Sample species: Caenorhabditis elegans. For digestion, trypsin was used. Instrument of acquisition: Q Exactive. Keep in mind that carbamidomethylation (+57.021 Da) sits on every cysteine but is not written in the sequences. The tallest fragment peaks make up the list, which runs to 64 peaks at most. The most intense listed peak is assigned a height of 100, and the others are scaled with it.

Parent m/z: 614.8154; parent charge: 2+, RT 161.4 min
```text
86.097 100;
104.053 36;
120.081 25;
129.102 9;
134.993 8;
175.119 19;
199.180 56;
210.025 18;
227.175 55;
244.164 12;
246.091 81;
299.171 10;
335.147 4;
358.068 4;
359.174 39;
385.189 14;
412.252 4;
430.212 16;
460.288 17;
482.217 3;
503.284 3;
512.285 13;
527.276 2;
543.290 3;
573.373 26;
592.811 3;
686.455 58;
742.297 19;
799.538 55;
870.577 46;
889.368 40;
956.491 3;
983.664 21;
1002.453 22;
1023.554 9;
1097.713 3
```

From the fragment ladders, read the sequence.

With a charge of 2+, the precursor at m/z 614.8154 amounts to 1227.616 Da as a neutral molecule.

Stepping through the y ions from the C-terminus, beginning from water plus a proton (19.018):
y1 175.119: +156.101 = R
y2 335.147: +160.028 = C(+57.02)
y3 482.217: +147.070 = F
y5 742.297: +260.080 = a gap consistent with E + M
y6 889.368: +147.071 = F
y7 1002.453: +113.085 = L/I
Delta (MH+ - last y): 226.17 = a gap consistent with L/I + L/I

That gives <226.17>LF<260.080>FCR; these steps do not settle the rest. Each L may be isoleucine.

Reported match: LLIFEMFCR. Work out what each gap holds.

226.17 Da is LL, whose residues add up to 226.168.
260.080 Da is EM, whose residues add up to 260.083.
Calculated mass 1227.614 Da; observed 1227.616 Da.

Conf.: 99%
Assigned peaks:
y1: 175.119
y2: 335.147
y3: 482.217
y5: 742.297
y6: 889.368
y7: 1002.453
b2: 227.175
a2: 199.180
LIFE internal: 503.284
immonium L/I: 86.097
immonium M: 104.053
immonium F: 120.081